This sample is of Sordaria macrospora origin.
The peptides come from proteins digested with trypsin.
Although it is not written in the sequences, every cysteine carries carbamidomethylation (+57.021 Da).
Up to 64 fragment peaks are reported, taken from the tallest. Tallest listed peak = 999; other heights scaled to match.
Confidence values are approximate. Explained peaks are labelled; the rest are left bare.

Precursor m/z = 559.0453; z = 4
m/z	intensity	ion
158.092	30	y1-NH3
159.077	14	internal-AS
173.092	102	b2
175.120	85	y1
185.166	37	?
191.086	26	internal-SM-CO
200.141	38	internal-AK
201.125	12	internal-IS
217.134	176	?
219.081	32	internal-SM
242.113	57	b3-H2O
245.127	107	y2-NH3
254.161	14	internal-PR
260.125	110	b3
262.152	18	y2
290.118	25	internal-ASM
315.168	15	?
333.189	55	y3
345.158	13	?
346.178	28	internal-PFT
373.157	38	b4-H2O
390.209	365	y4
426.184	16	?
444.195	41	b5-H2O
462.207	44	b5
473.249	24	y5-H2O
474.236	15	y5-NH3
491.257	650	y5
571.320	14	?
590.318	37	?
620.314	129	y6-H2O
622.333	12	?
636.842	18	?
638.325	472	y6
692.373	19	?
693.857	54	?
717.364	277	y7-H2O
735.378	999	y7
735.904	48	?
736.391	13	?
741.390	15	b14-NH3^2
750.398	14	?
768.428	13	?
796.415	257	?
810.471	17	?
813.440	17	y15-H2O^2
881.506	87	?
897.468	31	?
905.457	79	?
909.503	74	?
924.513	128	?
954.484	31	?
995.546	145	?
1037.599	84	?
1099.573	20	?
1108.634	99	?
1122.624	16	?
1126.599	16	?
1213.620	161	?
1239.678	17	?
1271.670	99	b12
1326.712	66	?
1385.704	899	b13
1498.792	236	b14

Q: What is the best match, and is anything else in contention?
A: TASMAKPRPISMNLPFTGASR
Match confidence: 99%

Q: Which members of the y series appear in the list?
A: y1, y2, y3, y4, y5, y6 and y7.

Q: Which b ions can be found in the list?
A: b2, b3, b5, b12, b13 and b14.